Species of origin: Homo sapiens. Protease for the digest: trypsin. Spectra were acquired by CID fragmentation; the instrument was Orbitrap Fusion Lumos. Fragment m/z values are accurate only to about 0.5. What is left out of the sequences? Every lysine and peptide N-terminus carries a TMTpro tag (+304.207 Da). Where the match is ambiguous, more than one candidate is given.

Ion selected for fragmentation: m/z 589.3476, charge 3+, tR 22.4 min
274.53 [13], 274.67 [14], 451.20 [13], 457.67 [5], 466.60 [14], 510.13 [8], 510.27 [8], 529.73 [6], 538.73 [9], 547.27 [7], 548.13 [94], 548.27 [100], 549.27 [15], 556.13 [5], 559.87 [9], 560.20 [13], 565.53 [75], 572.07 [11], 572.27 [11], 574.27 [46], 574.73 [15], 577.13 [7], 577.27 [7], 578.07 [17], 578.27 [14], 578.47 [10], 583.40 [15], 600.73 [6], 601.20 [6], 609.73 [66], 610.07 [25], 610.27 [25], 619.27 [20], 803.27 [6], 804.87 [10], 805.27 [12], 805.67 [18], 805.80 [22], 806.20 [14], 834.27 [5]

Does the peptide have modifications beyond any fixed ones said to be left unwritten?
The answer is no.

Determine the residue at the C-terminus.
Lysine, i.e. K.

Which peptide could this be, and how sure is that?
{"GGEVGATSALAPK": "95%"}

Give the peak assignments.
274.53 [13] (y(2)++ or b(3)++), 274.67 [14] (unknown), 451.20 [13] (y(1)), 457.67 [5] (unknown), 466.60 [14] (unknown), 510.13 [8] (unknown), 510.27 [8] (unknown), 529.73 [6] (unknown), 538.73 [9] (unknown), 547.27 [7] (unknown), 548.13 [94] (unknown), 548.27 [100] (y(2)), 549.27 [15] (y(2) M+1), 556.13 [5] (unknown), 559.87 [9] (unknown), 560.20 [13] (y(9)++), 565.53 [75] (b(10)-H2O++), 572.07 [11] (unknown), 572.27 [11] (unknown), 574.27 [46] (b(10)++), 574.73 [15] (unknown), 577.13 [7] (unknown), 577.27 [7] (unknown), 578.07 [17] (unknown), 578.27 [14] (unknown), 578.47 [10] (unknown), 583.40 [15] (precursor-H2O+++), 600.73 [6] (unknown), 601.20 [6] (unknown), 609.73 [66] (y(10)++ or b(11)++), 610.07 [25] (unknown), 610.27 [25] (unknown), 619.27 [20] (y(3)), 803.27 [6] (unknown), 804.87 [10] (unknown), 805.27 [12] (unknown), 805.67 [18] (unknown), 805.80 [22] (unknown), 806.20 [14] (unknown), 834.27 [5] (unknown)

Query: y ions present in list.
y1, y2, y3 and y9.

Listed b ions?
b10.

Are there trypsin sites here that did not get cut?
Zero.